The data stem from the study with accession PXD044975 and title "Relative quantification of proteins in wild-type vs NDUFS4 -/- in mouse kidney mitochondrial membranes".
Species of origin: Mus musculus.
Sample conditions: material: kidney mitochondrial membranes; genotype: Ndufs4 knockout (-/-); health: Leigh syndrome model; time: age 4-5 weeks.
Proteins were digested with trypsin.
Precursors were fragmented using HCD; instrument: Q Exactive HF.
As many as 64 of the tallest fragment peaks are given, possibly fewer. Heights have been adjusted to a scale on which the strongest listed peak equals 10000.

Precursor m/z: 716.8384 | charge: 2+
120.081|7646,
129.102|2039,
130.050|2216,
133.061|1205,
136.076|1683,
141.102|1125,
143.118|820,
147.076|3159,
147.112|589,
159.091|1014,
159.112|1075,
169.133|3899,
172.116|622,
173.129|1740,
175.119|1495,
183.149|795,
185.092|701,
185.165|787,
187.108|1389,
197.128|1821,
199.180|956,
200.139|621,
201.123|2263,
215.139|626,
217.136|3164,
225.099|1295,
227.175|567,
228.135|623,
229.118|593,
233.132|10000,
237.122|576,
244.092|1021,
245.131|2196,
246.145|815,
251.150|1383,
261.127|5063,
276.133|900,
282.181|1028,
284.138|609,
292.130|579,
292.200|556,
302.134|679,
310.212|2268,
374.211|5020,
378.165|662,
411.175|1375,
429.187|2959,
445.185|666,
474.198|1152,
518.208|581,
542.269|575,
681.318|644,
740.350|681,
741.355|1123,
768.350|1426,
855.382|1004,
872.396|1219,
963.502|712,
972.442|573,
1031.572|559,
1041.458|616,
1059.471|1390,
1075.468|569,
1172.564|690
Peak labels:
| m/z | ion |
|---|---|
| 292.130 | y2 |
| 429.187 | y3 |
| 542.269 | y4 |
| 972.442 | y8 |
| 1059.471 | y9 |
| 1172.564 | y10 |
| 261.127 | b2 |
| 374.211 | b3 |
| 411.175 | y3-H2O |
| 1041.458 | y9-H2O |
| 197.128 | b2-CH4SO |
| 310.212 | b3-CH4SO |
| 233.132 | a2 |
| 159.091 | immonium W |
Matches:
1. M[Oxidation]LISSEDVLHSW, probability 90%
Chemical formula: C63H97N15O21S | Calculated monoisotopic mass: 1431.6704 Da | Intensity explained: 34% | Cleavages seen: 6 of 11 | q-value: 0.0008